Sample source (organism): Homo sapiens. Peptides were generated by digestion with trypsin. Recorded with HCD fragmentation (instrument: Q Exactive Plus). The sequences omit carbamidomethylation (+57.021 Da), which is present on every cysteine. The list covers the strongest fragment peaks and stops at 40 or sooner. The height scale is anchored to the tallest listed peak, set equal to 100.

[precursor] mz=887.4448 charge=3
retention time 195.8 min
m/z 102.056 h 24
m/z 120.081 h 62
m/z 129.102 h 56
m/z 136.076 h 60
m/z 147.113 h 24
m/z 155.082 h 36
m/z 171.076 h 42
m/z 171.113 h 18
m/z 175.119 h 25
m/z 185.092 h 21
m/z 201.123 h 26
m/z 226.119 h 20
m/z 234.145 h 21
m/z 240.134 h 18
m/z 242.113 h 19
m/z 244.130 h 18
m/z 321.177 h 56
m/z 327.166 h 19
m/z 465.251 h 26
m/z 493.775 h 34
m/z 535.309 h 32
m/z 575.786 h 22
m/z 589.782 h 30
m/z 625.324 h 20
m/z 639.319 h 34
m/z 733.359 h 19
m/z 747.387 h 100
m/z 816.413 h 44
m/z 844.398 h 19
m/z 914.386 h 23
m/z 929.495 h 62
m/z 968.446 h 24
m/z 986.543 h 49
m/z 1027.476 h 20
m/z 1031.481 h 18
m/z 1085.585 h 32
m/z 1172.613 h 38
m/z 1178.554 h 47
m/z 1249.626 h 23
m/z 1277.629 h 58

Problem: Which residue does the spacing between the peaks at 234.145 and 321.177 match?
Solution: For a gap of 87.032, the match is serine (S), with residue mass 87.032.

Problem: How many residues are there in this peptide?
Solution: Length: 25 residues.

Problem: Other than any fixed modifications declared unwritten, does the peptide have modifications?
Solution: Yes, modified as follows: phosphorylation on S18.

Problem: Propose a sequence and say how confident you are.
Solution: IDYQGRPSGGFVISGVLS[+79.9663]PDTISSK - 90%

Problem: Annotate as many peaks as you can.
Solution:
120.081  imm(F)
129.102  y1-18
136.076  imm(Y)
147.113  y1
185.092  internal PS
201.123  a2
226.119  internal SGV-18
234.145  y2
242.113  internal PSG
244.130  internal SGV
321.177  y3
465.251  y9-98^2+
535.309  y5
589.782  b11^2+
639.319  b12^2+
733.359  b6
747.387  y7
816.413  y8-98
914.386  y8
929.495  y9-98
1027.476  y9
1031.481  b10
1085.585  y11-98
1172.613  y12-98
1178.554  b11
1249.626  a12
1277.629  b12

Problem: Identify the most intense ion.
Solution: The peak at m/z 747.387 is assigned to y7, which represents the last 7 residues (PDTISSK), charge 1+.

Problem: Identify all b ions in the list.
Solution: b6, b10, b11 and b12.